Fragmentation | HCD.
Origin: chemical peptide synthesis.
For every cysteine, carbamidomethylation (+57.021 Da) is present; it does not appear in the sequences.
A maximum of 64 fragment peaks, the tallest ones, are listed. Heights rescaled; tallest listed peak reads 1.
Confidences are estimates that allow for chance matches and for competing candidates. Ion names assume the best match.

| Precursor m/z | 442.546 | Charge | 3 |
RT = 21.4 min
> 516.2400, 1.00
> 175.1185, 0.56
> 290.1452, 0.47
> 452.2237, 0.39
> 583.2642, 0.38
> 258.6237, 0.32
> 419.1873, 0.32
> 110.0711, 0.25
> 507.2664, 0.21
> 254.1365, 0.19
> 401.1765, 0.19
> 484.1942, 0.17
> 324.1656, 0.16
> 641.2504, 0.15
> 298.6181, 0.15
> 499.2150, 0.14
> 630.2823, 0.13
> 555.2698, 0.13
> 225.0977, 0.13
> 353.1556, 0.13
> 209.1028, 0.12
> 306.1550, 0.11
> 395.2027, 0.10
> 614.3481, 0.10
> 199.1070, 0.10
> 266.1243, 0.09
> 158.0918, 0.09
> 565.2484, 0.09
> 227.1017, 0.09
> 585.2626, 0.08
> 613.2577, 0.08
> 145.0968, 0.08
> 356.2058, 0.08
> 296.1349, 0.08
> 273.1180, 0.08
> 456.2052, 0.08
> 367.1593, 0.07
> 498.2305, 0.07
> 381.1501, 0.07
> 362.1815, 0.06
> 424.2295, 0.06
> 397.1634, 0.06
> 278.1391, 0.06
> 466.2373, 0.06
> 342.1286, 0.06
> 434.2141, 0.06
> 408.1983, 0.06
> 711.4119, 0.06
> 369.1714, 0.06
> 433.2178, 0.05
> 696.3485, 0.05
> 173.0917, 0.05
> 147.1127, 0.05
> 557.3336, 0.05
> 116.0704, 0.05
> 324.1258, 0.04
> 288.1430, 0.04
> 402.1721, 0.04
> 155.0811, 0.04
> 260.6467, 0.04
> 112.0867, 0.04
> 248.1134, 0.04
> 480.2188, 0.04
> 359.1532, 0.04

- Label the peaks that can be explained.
  175.12 y1
290.15 y2
419.19 y3
516.24 y4
258.62 y4++
630.28 y5
324.17 b3
395.20 b4
452.22 b5
583.26 b6
696.35 b7
158.09 y1-NH3
273.12 y2-NH3
401.18 y3-H2O
498.23 y4-H2O
499.22 y4-NH3
613.26 y5-NH3
306.16 b3-H2O
434.21 b5-H2O
565.25 b6-H2O
424.23 a5
555.27 a6
199.11 internal PE-CO
209.10 internal HA
225.10 internal SH
227.10 internal PE
266.12 internal HAG
296.13 internal SHA
342.13 internal PED
353.16 internal SHAG
397.16 internal HAGM
110.07 Imm-H
112.09 Imm-R-NH3

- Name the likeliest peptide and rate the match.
  VSHAGMINPEDR (confidence 0.99)